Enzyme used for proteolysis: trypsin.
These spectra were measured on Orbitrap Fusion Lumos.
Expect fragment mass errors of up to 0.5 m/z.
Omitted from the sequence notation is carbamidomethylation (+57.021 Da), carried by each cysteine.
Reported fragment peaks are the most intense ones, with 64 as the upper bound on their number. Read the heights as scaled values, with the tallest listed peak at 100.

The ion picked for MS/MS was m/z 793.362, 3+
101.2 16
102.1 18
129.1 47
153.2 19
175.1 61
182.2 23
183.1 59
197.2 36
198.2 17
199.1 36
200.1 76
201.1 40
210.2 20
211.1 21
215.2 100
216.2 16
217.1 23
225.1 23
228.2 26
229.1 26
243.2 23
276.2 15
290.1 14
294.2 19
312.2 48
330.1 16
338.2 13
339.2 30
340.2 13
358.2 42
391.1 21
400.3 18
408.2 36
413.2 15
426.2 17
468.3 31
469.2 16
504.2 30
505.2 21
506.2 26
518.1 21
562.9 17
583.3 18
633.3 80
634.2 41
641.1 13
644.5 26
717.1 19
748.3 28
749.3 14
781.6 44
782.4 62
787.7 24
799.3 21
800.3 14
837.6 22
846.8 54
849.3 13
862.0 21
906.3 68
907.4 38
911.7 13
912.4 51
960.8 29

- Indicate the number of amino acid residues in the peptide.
  A total of 19 residues.

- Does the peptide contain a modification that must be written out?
  Nope.

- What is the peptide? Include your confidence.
  ELSEPMEFQYLPDTDDRHR
Match confidence: firm, 99%

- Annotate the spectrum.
  a1 102.1, y1 175.1, a2 215.2, b2-H2O 225.1, b2 243.2, y2-H2O 294.2, y2 312.2, b3 330.1, y6++ 400.3, y3 468.3, y8++ 506.2, y9++ 562.9, y4 583.3, y10++ 644.5, b13-H2O++ or y12++ 781.6, precursor-H2O+++ 787.7, y6 799.3, y6 isotope 800.3, y13++ 846.8, y15++ 960.8

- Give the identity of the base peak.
  That peak, m/z 215.2, is a2: the first 2 residues (EL), charge 1+, minus CO.

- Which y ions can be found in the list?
  y1, y2, y3, y4, y6, y8, y9, y10, y13 and y15.

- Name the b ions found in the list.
  b2 and b3.